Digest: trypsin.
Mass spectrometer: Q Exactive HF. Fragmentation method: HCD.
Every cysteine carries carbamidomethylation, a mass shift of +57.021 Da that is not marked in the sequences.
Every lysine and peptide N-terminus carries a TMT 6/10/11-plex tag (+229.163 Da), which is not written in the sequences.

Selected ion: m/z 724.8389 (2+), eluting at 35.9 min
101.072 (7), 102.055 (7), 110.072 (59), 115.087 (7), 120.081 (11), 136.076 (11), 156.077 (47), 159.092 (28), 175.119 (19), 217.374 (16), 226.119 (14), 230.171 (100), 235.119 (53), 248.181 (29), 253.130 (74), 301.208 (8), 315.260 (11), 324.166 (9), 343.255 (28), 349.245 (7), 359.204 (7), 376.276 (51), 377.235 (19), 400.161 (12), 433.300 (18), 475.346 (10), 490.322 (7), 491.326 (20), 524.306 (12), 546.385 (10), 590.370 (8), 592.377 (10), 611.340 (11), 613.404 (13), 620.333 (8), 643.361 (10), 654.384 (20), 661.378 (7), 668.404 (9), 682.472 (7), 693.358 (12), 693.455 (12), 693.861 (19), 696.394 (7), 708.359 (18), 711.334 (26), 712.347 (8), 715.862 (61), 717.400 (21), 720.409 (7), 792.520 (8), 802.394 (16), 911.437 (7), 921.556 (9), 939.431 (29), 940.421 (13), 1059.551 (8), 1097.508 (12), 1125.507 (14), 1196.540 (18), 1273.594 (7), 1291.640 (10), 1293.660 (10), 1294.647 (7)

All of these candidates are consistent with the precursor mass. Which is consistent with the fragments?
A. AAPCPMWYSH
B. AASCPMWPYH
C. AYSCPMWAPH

C; AYSCPMWAPH. Counting the matched b and y ions gives 2 for A, 2 for B and 8 for C.

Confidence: 99%
Peak assignments: 110.072 immonium H; 136.076 immonium Y; 156.077 y1; 159.092 immonium W; 230.171 cleaved tag; 235.119 y2-H2O; 253.130 y2; 301.208 b1; 324.166 y3; 711.334 b4; 911.437 a6; 939.431 b6; 1097.508 a7; 1125.507 b7; 1196.540 b8